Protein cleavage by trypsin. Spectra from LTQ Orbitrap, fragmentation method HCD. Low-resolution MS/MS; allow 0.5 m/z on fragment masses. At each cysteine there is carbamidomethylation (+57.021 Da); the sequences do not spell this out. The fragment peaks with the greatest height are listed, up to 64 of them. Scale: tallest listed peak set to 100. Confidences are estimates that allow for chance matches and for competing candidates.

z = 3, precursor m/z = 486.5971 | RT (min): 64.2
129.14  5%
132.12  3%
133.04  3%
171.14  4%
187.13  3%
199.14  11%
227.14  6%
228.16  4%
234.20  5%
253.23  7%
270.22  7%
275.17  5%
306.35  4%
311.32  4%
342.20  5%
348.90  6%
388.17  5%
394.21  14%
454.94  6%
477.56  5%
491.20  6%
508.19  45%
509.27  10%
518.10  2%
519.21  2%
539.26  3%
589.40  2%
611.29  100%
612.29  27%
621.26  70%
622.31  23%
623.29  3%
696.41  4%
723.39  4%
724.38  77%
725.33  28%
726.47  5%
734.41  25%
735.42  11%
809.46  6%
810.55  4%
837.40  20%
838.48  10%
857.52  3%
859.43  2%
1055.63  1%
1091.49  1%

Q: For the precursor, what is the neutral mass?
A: 1456.769 Da, calculated as (m/z − 1.00728) × 3.

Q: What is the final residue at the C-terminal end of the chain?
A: K, lysine.

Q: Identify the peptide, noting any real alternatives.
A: IRPEDIIINCSK
How sure: 0.99

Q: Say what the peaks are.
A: b5+ = 611.29, b6+ = 724.38, y5+ = 621.26, y4+ = 508.19, b6+ isotope = 725.33, b5+ isotope = 612.29, y6+ = 734.41, y5+ isotope = 622.31, b7+ = 837.40, y3+ = 394.21, y6+ isotope = 735.42, y4+ isotope = 509.27, b7+ isotope = 838.48, b2-NH3+ = 253.23, b2+ = 270.22, y4-NH3+ = 491.20, y2+ = 234.20, y1-H2O+ = 129.14, y5++ = 311.32, b5++ = 306.35, y9+ = 1091.49

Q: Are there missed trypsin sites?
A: There are none.

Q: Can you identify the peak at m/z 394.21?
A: m/z 394.21 represents y3+, namely the last 3 residues (CSK), charge 1+.

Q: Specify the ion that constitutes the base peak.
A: Assignment for m/z 611.29: b5+, i.e. the first 5 residues (IRPED), charge 1+.